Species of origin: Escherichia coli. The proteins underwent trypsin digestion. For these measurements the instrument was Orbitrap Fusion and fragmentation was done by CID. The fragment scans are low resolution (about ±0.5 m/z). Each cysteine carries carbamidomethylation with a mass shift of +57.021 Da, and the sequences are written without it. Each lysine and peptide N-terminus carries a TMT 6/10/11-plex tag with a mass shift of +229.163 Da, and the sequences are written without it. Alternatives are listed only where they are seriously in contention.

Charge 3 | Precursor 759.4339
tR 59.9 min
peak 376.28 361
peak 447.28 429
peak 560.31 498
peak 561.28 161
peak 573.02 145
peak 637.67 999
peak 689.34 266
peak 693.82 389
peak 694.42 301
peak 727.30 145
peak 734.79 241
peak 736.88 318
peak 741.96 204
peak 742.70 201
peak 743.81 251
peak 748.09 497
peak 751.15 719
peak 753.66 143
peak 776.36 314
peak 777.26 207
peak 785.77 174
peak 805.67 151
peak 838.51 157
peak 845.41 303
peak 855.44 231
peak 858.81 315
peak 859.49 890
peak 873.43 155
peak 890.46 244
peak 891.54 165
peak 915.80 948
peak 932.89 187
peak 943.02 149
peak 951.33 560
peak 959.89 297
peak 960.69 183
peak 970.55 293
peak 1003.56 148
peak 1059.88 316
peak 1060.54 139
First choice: RGELGIMGTELNSELAK
Confidence: 0.99
Molecular formula: C92[13C]8H172N24[15N]2O31S
Error: +8.2 ppm
Intensity explained: 59%
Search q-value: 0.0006
Protein's organism: Escherichia coli
Precursor neutral mass: 2275.280 Da
Assigned peaks: 376.28 is y1; 447.28 is y2; 560.31 is y3; 561.28 is y3 13C; 573.02 is b9 2+; 637.67 is b10 2+; 689.34 is y4; 693.82 is b11 2+; 741.96 is b12-H2O 2+; 751.15 is b12 2+; 753.66 is p-H2O 3+; 776.36 is y5; 838.51 is b6-NH3; 855.44 is b6; 858.81 is b14 2+; 873.43 is y6-NH3; 890.46 is y6; 891.54 is y6 13C; 915.80 is b15 2+; 951.33 is b16 2+; 1003.56 is y7